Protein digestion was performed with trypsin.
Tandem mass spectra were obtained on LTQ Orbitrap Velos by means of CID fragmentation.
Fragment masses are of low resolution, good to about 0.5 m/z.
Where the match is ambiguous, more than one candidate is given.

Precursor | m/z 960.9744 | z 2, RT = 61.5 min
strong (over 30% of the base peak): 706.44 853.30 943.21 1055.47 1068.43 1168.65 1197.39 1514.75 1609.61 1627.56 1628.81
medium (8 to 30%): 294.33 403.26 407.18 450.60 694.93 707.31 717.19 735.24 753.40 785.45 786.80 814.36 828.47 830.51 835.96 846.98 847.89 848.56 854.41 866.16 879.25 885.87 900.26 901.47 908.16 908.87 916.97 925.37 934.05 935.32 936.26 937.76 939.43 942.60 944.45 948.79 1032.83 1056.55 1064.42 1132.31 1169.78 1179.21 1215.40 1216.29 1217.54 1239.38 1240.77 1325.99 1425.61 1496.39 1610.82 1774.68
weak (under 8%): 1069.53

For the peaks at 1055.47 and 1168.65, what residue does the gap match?
The residue matching the gap of 113.18 is leucine or isoleucine (L/I), residue mass 113.08.

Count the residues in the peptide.
The peptide is 18 residues long.

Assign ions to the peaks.
294.33 -> y2 | 407.18 -> y3 | 706.44 -> y6 | 853.30 -> y7 | 1055.47 -> y9 | 1168.65 -> y10 | 1239.38 -> y11 | 785.45 -> y15^2 | 835.96 -> y16^2 | 753.40 -> b8 | 1068.43 -> b11 | 1215.40 -> b12 | 1514.75 -> b15 | 1627.56 -> b16 | 1774.68 -> b17 | 735.24 -> b8-H2O | 935.32 -> b10-H2O | 1197.39 -> b12-H2O | 1425.61 -> b14-H2O | 1609.61 -> b16-H2O | 925.37 -> a10 | 707.31 -> y6+i | 854.41 -> y7+i | 936.26 -> b10-H2O+i | 1056.55 -> y9+i | 1069.53 -> b11+i | 1169.78 -> y10+i | 1216.29 -> b12+i

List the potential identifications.
SYTVGSSALSDFPMAIFK
Estimated probability: 99%

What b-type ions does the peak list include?
b8, b11, b12, b15, b16 and b17.